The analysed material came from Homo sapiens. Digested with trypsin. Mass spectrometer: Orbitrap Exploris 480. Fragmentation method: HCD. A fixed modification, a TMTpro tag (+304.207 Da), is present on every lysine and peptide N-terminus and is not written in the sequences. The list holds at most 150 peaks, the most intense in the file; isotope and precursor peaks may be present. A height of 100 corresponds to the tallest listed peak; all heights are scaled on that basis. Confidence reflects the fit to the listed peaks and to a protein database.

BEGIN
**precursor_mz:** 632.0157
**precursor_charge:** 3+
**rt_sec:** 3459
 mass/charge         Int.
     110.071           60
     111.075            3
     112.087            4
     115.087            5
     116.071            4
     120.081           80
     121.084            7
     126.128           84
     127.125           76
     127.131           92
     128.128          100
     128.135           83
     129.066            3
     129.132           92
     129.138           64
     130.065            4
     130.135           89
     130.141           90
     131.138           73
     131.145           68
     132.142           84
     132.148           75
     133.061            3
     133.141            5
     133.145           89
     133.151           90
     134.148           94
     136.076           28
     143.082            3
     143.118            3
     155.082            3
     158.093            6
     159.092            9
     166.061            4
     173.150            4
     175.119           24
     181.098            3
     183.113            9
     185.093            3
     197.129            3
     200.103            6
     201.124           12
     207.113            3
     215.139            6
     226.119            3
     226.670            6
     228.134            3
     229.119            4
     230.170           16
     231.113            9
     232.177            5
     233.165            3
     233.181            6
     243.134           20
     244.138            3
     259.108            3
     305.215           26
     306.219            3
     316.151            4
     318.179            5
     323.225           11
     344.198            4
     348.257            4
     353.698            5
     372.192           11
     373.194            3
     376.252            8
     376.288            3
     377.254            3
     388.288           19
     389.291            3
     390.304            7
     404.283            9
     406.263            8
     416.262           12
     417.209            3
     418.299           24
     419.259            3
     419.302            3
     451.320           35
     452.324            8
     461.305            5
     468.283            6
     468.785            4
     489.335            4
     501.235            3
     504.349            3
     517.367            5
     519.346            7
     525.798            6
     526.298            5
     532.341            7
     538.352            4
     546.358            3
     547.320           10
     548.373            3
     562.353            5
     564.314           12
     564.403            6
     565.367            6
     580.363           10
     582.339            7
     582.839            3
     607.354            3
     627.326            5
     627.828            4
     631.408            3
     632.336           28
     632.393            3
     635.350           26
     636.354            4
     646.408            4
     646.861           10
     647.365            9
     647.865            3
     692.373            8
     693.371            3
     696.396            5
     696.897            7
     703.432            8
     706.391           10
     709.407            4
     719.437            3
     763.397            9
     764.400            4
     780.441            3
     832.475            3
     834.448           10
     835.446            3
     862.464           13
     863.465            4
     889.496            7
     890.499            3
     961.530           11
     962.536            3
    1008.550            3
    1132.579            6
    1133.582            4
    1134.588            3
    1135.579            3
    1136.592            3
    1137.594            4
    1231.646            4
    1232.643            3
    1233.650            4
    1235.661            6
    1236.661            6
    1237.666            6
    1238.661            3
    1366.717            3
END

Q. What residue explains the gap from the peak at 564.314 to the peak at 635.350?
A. It works out to 71.036, which fits alanine (A) (residue mass 71.037).

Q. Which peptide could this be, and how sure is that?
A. AMGAAQVVVTDLSATR - confident, 99%

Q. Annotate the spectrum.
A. Imm-R-NH3 = 112.087 | reporter ion = 126.128 | reporter ion = 127.125 | reporter ion = 127.131 | reporter ion = 128.128 | reporter ion = 128.135 | reporter ion = 129.132 | reporter ion = 129.138 | reporter ion = 130.135 | reporter ion = 130.141 | reporter ion = 131.138 | reporter ion = 131.145 | reporter ion = 132.142 | reporter ion = 132.148 | reporter ion = 133.141 | reporter ion = 133.145 | reporter ion = 133.151 | reporter ion = 134.148 | y1-NH3 = 158.093 | y1 = 175.119 | intact tag = 305.215 | intact tag iso1 = 306.219 | a1 = 348.257 | b1 = 376.252 | b1 iso1 = 377.254 | y4-NH3 = 417.209 | y5 = 547.320 | b3 = 564.314 | a4 = 607.354 | b4 = 635.350 | b4 iso1 = 636.354 | b5 = 706.391 | y7 = 763.397 | y7 iso1 = 764.400 | b6 = 834.448 | b6 iso1 = 835.446 | y8 = 862.464 | y8 iso1 = 863.465 | y9 = 961.530 | y9 iso1 = 962.536

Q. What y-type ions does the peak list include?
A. y1, y5, y7, y8 and y9.

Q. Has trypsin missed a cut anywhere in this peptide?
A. None present.

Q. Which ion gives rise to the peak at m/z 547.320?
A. The signal at m/z 547.320 corresponds to y5, namely the last 5 residues (LSATR), charge 1+.